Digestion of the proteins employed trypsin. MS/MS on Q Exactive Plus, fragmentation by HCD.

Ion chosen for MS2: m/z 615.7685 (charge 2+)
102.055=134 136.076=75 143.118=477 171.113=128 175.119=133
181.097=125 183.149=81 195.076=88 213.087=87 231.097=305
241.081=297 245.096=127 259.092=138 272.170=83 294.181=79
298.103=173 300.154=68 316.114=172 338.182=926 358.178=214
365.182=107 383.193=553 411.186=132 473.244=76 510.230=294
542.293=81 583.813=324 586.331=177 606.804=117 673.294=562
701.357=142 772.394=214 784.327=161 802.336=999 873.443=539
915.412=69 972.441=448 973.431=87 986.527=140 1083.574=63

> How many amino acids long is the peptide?
10 residues.

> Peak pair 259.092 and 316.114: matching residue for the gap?
Here the gap is 57.022, a match for glycine (G) with its residue mass of 57.021.

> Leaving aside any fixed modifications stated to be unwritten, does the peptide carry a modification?
No, nothing to report.

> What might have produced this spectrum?
EEGIEYGDYR
Confidence: high

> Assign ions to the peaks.
mz,ion
175.119,y1
338.182,y2
510.230,y4
673.294,y5
802.336,y6
915.412,y7
972.441,y8
259.092,b2
316.114,b3
784.327,y6-H2O
241.081,b2-H2O
298.103,b3-H2O
411.186,b4-H2O
102.055,a1
231.097,a2
143.118,int. GI-CO
171.113,int. GI
300.154,int. EGI
136.076,Y immonium
Probable co-eluting peptide: M[Oxidation]PITADLSNPR [z=2] - b2 245.096, y2 272.170, b3 358.178, y4 473.244, y5 586.331, y6 701.357, y7 772.394, y8 873.443, y9 986.527, y10 1083.574